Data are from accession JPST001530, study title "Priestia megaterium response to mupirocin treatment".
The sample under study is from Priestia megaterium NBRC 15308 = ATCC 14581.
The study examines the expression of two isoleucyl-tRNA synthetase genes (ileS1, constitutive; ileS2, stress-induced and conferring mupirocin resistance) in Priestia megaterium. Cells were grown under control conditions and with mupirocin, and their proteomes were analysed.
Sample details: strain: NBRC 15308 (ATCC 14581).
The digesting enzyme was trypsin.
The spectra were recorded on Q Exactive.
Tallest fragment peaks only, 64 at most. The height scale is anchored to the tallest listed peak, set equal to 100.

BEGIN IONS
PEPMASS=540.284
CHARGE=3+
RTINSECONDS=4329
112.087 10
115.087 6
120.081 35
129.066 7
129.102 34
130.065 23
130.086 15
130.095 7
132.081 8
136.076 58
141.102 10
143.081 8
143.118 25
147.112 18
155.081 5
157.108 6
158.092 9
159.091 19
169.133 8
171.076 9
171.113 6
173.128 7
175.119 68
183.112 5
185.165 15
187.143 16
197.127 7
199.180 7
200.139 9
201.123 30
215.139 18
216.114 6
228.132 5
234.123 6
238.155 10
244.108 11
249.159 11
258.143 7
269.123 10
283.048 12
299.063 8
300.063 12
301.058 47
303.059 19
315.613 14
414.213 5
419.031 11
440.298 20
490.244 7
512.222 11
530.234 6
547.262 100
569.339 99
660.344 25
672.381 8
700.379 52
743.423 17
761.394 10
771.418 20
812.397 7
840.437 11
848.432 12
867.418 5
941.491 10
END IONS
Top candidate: RLGIEMASTLGWER
Chance of being right: 0.99
Modified residues: none
Theoretical neutral mass: 1617.8297 Da
Share of listed intensity explained: 53%
Bond coverage: 9 of 13
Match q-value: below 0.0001
Stretches of unproven order: R1-I4, W12-E13
Ions assigned:
112.087 imm(R-NH3)
143.118 int LG-CO
157.108 y_1-H2O
158.092 y_1-NH3
159.091 imm(W)
171.113 int LG
175.119 y_1
187.143 int TL-CO
197.127 int TL-H2O
215.139 int TL
216.114 int GW-CO
244.108 int GW
440.298 b_4
490.244 y_3
530.234 y_4-NH3
547.262 y_4
569.339 b_5
660.344 y_5
672.381 a_6
700.379 b_6
743.423 a_7
761.394 y_6
771.418 b_7
840.437 b_8-H2O
848.432 y_7
941.491 b_9-H2O